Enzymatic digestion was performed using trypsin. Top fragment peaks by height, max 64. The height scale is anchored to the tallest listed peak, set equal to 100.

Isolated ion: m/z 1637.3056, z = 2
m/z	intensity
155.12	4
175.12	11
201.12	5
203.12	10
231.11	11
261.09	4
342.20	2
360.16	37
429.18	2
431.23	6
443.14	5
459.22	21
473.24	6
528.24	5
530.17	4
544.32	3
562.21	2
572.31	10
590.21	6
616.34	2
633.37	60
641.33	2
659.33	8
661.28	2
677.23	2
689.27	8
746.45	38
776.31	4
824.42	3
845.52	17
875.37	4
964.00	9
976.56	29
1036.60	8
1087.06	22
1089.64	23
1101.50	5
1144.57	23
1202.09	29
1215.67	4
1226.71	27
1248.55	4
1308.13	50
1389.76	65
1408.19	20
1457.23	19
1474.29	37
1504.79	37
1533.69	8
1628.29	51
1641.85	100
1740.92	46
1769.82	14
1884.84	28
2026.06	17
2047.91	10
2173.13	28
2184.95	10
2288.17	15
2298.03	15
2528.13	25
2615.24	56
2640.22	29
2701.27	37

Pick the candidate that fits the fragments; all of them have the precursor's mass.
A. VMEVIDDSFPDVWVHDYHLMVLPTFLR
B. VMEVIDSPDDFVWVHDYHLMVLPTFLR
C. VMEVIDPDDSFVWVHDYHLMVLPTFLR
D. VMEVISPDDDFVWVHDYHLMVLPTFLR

D, which is VMEVISPDDDFVWVHDYHLMVLPTFLR. Counting the matched b and y ions gives 26 for A, 32 for B, 29 for C and 34 for D.

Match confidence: 0.99
Assignments:
m/z 1641.85: y13
m/z 1389.76: y11
m/z 633.37: y5
m/z 2615.24: y21
m/z 1628.29: prec-18(2+)
m/z 1308.13: y21(2+)
m/z 1740.92: y14
m/z 746.45: y6
m/z 1504.79: y12
m/z 360.16: b3
m/z 976.56: y8
m/z 1202.09: y19(2+)
m/z 2173.13: y17
m/z 1884.84: b16
m/z 1226.71: y10
m/z 2528.13: b21
m/z 1089.64: y9
m/z 1144.57: y18(2+)
m/z 1087.06: y17(2+)
m/z 459.22: b4
m/z 1408.19: y23(2+)
m/z 2026.06: y16
m/z 845.52: y7
m/z 2298.03: b19
m/z 2288.17: y18
m/z 1769.82: b15
m/z 231.11: b2
m/z 175.12: y1
m/z 2047.91: b17
m/z 2184.95: b18
m/z 203.12: a2
m/z 572.31: b5
m/z 964.00: y15(2+)
m/z 1533.69: b13
m/z 689.27: int. PDDDFV
m/z 659.33: b6
m/z 431.23: a4
m/z 473.24: int. MEVI
m/z 590.21: int. PDDDF
m/z 443.14: int. PDDD
m/z 201.12: int. IS
m/z 1248.55: b11
m/z 261.09: int. ME
m/z 544.32: a5
m/z 641.33: b6-18
m/z 342.20: int. EVI
m/z 616.34: y5-17